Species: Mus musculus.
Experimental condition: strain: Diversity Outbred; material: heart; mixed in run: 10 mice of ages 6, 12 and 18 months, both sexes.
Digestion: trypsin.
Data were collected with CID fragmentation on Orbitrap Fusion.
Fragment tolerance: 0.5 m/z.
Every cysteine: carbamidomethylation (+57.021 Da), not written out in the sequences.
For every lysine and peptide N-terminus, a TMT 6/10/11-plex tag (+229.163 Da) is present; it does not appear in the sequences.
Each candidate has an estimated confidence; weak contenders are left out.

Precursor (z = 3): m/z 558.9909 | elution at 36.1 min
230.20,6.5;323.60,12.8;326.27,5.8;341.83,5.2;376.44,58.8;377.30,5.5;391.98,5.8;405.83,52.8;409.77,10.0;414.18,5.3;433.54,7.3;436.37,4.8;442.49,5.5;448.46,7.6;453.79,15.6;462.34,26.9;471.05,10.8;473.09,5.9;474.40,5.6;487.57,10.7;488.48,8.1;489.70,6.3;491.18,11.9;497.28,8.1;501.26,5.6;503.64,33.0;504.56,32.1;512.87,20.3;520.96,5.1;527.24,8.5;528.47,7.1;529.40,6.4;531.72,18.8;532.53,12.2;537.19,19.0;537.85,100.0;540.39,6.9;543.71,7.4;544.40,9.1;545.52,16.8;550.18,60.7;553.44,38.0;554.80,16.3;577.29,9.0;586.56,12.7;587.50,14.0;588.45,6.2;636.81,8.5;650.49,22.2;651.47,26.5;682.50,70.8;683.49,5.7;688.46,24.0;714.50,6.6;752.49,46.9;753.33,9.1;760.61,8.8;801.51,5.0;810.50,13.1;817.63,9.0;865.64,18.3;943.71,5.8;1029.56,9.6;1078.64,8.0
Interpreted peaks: y_1 = 376.44, y_3 = 651.47, y_3++ = 326.27, y_4 = 752.49, y_5 = 865.64, y_5++ = 433.54, y_6++ = 497.28, b_3 = 545.52, b_4 = 682.50, b_4++ = 341.83, b_5 = 810.50, b_5++ = 405.83, b_6++ = 462.34, b_7++ = 512.87, b_8++ = 586.56, b_9++ = 650.49, p-H2O+++ = 553.44, y_1 13C = 377.30, b_4 13C = 683.49, y_4 13C = 753.33
Candidate sequences:
#1 TTIHQLTM[Oxidation]QK | 0.99
Theoretical neutral mass: 1673.9540 Da
Explained intensity: 44%
Bonds covered: 7 of 9
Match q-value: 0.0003
Protein's organism: Mus musculus
Measured neutral mass: 1673.951 Da
Order not shown by the fragments: T1-I3